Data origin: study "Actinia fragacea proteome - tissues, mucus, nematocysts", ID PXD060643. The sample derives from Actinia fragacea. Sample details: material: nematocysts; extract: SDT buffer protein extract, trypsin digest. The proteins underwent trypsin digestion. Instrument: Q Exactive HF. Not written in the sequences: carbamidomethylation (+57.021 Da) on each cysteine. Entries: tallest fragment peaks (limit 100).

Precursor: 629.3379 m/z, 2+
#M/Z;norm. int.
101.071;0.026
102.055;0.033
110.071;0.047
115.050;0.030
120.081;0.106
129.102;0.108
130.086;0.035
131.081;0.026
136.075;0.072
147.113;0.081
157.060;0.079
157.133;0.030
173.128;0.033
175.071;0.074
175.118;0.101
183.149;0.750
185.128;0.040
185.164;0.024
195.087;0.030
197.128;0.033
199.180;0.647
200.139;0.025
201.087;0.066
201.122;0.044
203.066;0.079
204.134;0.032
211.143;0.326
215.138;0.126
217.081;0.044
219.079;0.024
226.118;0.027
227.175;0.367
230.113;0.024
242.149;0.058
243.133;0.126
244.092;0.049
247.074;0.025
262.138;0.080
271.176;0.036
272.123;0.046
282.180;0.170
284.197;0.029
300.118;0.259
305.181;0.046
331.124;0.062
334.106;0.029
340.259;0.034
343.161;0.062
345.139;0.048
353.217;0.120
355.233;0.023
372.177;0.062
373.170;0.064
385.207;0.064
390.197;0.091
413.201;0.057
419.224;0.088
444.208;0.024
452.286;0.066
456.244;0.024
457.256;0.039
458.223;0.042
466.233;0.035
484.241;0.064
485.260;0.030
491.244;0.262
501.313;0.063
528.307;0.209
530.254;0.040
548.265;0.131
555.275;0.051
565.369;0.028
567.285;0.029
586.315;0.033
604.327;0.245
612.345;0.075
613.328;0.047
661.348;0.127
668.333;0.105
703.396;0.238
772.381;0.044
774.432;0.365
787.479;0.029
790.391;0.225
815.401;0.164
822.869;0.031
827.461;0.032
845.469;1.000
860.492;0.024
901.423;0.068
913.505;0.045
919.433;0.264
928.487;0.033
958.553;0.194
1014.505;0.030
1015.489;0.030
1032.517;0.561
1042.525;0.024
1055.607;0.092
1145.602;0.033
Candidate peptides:
1. SDPIAAVLTQDK, 99%
Mods: none
Elemental formula: C54H92N14O20
Monoisotopic mass: 1256.6612 Da
Matched intensity: 42%
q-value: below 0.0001
Residues the ladder does not order: S1-D2
Fragment matches: 845.469 is y8, 774.432 is y7, 491.244 is y4, 300.118 is b3, 604.327 is y5, 703.396 is y6, 528.307 is y10²⁺, 958.553 is y9, 282.180 is int PIA, 353.217 is int PIAA, 129.102 is y1-H2O, 1055.607 is y10, 390.197 is y3, 147.113 is y1, 262.138 is y2, 203.066 is b2, 175.071 is a2, 452.286 is int PIAAV, 484.241 is b5, 373.170 is y3-NH3, 385.207 is a4, 242.149 is int AAV, 413.201 is b4, 555.275 is b6, 345.139 is int TQD, 272.123 is a3, 458.223 is int LTQD, 130.086 is y1-NH3, 586.315 is y5-H2O, 827.461 is y8-H2O, 284.197 is int AVL, 565.369 is int PIAAVL, 101.071 is imm Q, 456.244 is a5, 355.233 is int IAAV
Apparently also in the isolation window: TDNLFTTGFSR/2 at m/z 629.81, with 175.118 is y1, 217.081 is b2, 331.124 is b3, 444.208 is b4, 567.285 is y5, 668.333 is y6, 815.401 is y7, 928.487 is y8, 1042.525 is y9